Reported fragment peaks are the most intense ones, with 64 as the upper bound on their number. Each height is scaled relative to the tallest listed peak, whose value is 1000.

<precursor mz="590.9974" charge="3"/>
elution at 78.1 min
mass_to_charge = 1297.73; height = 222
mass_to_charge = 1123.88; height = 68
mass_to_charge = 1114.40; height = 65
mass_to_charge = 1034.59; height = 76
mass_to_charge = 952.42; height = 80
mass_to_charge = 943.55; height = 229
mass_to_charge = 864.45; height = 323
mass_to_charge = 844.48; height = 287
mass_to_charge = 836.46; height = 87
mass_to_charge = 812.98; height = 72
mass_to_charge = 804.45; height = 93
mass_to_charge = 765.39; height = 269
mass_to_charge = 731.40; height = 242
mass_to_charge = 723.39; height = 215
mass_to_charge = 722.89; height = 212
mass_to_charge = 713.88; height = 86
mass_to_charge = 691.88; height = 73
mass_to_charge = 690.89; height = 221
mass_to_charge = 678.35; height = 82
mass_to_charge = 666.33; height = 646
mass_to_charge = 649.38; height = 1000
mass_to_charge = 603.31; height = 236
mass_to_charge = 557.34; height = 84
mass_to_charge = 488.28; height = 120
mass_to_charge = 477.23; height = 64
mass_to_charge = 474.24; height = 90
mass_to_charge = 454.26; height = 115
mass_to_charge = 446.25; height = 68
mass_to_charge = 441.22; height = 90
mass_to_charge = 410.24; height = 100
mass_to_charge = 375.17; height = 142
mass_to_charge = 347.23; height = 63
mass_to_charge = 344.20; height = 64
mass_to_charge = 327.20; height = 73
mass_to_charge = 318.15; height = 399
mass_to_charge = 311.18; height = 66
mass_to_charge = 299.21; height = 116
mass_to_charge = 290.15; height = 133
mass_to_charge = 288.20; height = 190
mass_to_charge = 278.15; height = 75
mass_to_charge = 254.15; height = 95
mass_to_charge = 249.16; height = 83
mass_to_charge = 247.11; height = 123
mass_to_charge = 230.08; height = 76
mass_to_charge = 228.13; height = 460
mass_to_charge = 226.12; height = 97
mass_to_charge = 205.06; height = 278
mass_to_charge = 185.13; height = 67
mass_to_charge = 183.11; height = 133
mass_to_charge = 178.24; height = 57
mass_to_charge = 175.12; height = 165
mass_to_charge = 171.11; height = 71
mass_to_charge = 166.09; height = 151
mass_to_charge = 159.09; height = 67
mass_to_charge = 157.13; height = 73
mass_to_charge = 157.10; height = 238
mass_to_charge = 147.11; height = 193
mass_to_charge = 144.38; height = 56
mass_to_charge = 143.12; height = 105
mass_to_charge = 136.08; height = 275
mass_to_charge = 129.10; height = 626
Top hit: VGAVM(ox)PSGLVIKDAELR (almost certain, 99%)
Modifications: oxidation on M5 | Elemental formula: C77H135N21O24S | Calculated mass: 1769.9710 Da | Precursor mass error: -0.3 ppm | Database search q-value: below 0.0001 | From protein: tRNA-binding domain-containing protein (BATR1942_12715, A0ABM5LZX0) | Position in protein: 145-161 | Stretches of unproven order: P6-S7, G8-L9, A14-E15
Assignments:
- y1, 175.12
- y2, 288.20
- y4, 488.28
- y5, 603.31
- y6, 731.40
- y7, 844.48
- y8, 943.55
- y10^2, 557.34
- y12, 1297.73
- y12^2, 649.38
- y13^2, 722.89
- y16^2, 836.46
- b2, 157.10
- b3, 228.13
- b4, 327.20
- b5, 474.24
- y13-64^2, 690.89
- y13-18^2, 713.88
- b5-64, 410.24
- a2, 129.10
- a4, 299.21
- int. AV-28, 143.12
- int. AV, 171.11
- int. VM(ox), 247.11
- int. AVM(ox), 318.15
- int. GAVM(ox), 375.17
- int. PSGLV, 454.26
- y13^2 isotope, 723.39

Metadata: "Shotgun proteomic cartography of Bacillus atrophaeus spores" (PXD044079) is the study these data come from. The material is from Bacillus atrophaeus ATCC 9372. Conditions of this sample: strain: ATCC 9372; material: spores; extract: SDS-PAGE single band, trypsin digest. The peptides result from digestion with trypsin. These spectra were measured on Q Exactive HF.